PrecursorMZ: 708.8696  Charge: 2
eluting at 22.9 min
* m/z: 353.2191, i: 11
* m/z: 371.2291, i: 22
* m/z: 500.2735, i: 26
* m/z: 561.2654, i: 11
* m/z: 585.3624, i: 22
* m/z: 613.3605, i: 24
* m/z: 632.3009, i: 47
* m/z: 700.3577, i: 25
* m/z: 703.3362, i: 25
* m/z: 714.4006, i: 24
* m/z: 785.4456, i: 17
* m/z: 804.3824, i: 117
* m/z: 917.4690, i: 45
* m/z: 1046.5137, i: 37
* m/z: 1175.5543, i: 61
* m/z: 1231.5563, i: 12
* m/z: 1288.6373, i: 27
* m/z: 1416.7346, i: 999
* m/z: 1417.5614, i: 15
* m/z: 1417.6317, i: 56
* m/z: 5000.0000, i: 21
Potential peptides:
  KLEEITAAEEQR (confidence 99%)
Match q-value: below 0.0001
Neutral mass: 1415.725 Da
Peak labels:
* m/z: 353.2191, i: 11, ann: b3-H2O
* m/z: 371.2291, i: 22, ann: b3
* m/z: 500.2735, i: 26, ann: b4
* m/z: 561.2654, i: 11, ann: y4
* m/z: 585.3624, i: 22, ann: a5
* m/z: 613.3605, i: 24, ann: b5
* m/z: 632.3009, i: 47, ann: y5
* m/z: 700.3577, i: 25, ann: precursor-NH3++
* m/z: 703.3362, i: 25, ann: y6
* m/z: 714.4006, i: 24, ann: b6
* m/z: 785.4456, i: 17, ann: b7
* m/z: 804.3824, i: 117, ann: y7
* m/z: 917.4690, i: 45, ann: y8
* m/z: 1046.5137, i: 37, ann: y9
* m/z: 1175.5543, i: 61, ann: y10
* m/z: 1231.5563, i: 12, ann: unassigned
* m/z: 1288.6373, i: 27, ann: y11
* m/z: 1416.7346, i: 999, ann: precursor
* m/z: 1417.5614, i: 15, ann: unassigned
* m/z: 1417.6317, i: 56, ann: unassigned
* m/z: 5000.0000, i: 21, ann: unassigned

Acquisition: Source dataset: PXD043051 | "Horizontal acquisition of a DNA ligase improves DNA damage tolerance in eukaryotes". Sample origin: Adineta vaga. Sample details: material: whole animal soluble protein extract. The digest was prepared with trypsin. Spectra were acquired on timsTOF Pro.